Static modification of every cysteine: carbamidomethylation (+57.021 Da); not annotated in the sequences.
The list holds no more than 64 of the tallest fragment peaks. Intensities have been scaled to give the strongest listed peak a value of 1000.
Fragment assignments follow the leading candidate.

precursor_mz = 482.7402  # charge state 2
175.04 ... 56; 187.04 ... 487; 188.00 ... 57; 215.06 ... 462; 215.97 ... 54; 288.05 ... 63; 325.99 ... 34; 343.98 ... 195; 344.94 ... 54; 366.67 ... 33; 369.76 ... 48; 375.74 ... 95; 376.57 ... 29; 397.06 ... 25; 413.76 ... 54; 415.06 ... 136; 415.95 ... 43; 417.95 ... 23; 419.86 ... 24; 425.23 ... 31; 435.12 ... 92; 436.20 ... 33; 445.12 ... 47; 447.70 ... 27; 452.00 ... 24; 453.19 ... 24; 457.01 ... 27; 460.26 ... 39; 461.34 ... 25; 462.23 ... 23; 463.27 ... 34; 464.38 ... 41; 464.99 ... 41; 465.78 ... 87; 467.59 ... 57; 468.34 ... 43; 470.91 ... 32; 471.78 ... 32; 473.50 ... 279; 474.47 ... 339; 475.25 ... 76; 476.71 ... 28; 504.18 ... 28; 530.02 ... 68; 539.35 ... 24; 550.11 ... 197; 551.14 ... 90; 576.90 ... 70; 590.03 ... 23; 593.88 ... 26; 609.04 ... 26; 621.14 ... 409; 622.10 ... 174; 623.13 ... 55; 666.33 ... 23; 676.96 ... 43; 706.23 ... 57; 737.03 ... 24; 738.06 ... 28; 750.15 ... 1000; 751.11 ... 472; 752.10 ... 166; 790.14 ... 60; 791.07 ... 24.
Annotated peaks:
175.04,y1
288.05,y2
435.12,y3
550.11,y4
621.14,y5
750.15,y6
375.74,y6++
215.06,b2
343.98,b3
415.06,b4
530.02,b5
790.14,b7
325.99,b3-H2O
397.06,b4-H2O
187.04,a2
473.50,precursor-H2O++
474.47,precursor-NH3++
415.95,b4 iso1
436.20,y3 iso1
551.14,y4 iso1
622.10,y5 iso1
751.11,y6 iso1
791.07,b7 iso1
Leading candidate: DVEADFLR [99%]
Chemical formula: C42H65N11O15
Theoretical neutral mass: 963.4662 Da
Intensity explained: 74%
Backbone bonds with an ion: 6 of 7
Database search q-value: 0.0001
Order taken from the database: D1-V2

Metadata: Protease used: trypsin. MS/MS fragmentation: CID. Expect fragment mass errors of up to 0.5 m/z.